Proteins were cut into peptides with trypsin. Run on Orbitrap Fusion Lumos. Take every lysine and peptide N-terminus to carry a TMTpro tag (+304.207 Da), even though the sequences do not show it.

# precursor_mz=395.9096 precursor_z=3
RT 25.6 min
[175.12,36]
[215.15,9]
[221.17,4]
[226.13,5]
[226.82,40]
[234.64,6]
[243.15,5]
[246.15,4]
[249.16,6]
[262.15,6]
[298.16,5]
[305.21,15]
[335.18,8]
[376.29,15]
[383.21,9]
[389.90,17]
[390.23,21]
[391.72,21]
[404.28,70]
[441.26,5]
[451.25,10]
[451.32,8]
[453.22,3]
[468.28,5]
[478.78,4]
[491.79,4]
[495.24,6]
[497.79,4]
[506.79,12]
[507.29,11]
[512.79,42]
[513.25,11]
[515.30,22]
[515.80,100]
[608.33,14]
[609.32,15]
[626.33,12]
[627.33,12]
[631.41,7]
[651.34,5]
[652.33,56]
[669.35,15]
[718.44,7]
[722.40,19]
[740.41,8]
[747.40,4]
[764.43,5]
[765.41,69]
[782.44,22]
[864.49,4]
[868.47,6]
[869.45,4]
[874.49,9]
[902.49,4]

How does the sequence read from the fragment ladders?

Taking the precursor at m/z 395.9096 with its charge of 3+, we get a neutral mass of 1184.707 Da.

y ions: C-terminus first, starting mass water plus a proton (19.018):
y1 175.12: +156.10 = R
y3 468.28: +293.16 = possibly H + R
y? 669.35: +201.07 = possibly N + S
y? 782.44: +113.09 = L/I
Difference between MH+ and the last y ion: 403.27 = V with the terminal +304.21

b series (read from the N-terminus; start 1.007, a proton):
b1 404.28: +403.27 = V with the terminal +304.21
b? 631.41: +227.13 = possibly A + R, or L/I + N, or Q + V
b? 718.44: +87.03 = S
Between the last b ion and the whole peptide (MH+ - H2O): 449.26 = an unresolved gap

b 631.41 plus y 669.35 differs from the neutral mass plus two protons by 114.04 = a gap consistent with N, or G + G

Sequence with mass gaps: VL[114.04 Da]S[293.16 Da]R. Read L as L or I.

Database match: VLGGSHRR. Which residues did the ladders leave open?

GG accounts for the 114.04 gap (calc. 114.043).
HR accounts for the 293.16 gap (calc. 293.160).
The peptide's calculated mass is 1184.706 Da.

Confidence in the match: high
Peak labels:
175.12,y1
226.13,y3-NH3^2+
234.64,y3^2+
298.16,y5-NH3^2+
305.21,tag ion
335.18,y6^2+
376.29,a1
383.21,y7-NH3^2+
389.90,p-H2O^3+
390.23,p-NH3^3+
391.72,y7^2+
404.28,b1
451.25,y3-NH3
468.28,y3
497.79,b7-NH3^2+
631.41,b4
651.34,y6-H2O
652.33,y6-NH3
669.35,y6
718.44,b5
764.43,y7-H2O
765.41,y7-NH3
782.44,y7